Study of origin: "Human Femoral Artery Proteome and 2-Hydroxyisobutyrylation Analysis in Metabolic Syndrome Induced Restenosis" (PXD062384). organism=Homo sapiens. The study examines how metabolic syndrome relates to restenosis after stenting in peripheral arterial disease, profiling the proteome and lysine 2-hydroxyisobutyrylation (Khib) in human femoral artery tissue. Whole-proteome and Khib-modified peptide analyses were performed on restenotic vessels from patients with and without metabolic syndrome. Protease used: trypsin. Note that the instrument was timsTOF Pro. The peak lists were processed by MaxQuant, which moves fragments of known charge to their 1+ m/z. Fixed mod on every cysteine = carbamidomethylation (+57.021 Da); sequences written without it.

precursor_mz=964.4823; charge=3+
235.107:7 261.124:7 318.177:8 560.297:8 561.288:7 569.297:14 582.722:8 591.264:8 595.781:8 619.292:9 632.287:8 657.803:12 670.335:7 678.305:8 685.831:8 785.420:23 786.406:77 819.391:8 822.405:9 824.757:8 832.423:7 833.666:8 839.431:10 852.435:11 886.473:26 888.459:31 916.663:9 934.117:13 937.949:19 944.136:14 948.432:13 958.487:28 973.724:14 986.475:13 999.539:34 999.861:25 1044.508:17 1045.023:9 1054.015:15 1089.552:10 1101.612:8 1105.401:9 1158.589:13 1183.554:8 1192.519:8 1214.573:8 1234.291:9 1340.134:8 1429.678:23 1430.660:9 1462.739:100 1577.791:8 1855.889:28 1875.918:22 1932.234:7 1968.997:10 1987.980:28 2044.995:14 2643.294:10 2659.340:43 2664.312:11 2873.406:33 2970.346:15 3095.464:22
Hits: unknown
Neutral mass: 2890.425 Da